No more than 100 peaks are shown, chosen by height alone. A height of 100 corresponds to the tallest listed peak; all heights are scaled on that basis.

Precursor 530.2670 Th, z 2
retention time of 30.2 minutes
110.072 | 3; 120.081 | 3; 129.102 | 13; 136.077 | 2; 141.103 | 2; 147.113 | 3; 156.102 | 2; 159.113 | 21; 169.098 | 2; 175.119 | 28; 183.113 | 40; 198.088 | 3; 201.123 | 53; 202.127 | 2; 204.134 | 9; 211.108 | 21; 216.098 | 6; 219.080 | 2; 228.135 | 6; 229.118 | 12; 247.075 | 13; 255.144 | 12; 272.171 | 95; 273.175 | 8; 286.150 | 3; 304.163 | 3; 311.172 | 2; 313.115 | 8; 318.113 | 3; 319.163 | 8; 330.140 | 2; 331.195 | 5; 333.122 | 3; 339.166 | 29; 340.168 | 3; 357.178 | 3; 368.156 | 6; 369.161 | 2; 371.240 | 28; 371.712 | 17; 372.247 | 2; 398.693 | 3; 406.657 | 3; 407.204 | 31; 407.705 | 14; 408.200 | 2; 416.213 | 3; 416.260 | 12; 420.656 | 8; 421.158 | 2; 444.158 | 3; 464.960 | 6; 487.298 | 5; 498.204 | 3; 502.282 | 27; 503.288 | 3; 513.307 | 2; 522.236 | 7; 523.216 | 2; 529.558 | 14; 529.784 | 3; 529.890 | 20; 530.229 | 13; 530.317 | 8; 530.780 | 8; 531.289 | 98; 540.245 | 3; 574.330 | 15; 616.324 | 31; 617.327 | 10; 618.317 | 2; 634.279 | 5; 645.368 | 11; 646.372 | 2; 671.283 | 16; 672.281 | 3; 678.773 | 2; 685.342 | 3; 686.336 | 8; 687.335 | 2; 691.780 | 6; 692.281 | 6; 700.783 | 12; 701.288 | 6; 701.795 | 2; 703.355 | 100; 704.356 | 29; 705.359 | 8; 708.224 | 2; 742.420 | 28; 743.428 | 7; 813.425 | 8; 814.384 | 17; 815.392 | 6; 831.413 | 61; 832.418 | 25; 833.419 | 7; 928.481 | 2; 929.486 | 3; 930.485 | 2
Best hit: EVQSNMVPR [very strong]
Modifications: none
Calculated mass: 1058.5179 Da
Share of listed intensity explained: 58%
Backbone bonds with an ion: 7 of 8
From protein: Transformation/transcription domain-associated protein (TRRAP, Q9Y4A5)
Organism: Homo sapiens
Precursor neutral mass: 1058.519 Da
Identified fragments: 175.12 y1 | 198.09 internal-QS-H2O | 201.12 a2 | 202.13 a2 M+1 | 211.11 b2-H2O | 216.10 internal-QS | 228.14 internal-VQ | 229.12 b2 | 255.14 y2-NH3 | 272.17 y2 | 273.18 y2 M+1 | 330.14 internal-QSN | 333.12 internal-SNM | 339.17 b3-H2O | 340.17 b3-H2O M+1 | 357.18 b3 | 371.24 y3 | 372.25 y3 M+1 | 407.20 y7-H2O(2+) | 407.71 y7-H2O(2+) M+1 | 416.21 y7(2+) | 502.28 y4 | 503.29 y4 M+1 | 540.25 b5-H2O | 616.32 y5 | 617.33 y5 M+1 | 671.28 b6-H2O | 672.28 b6-H2O M+1 | 685.34 y6-H2O | 686.34 y6-NH3 | 687.34 y6-NH3 M+1 | 703.36 y6 | 704.36 y6 M+1 | 705.36 y6 M+2 | 814.38 y7-NH3 | 815.39 y7-NH3 M+1 | 831.41 y7 | 832.42 y7 M+1 | 833.42 y7 M+2

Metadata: Derived from Homo sapiens. Digested with trypsin. Which fragmentation method? HCD.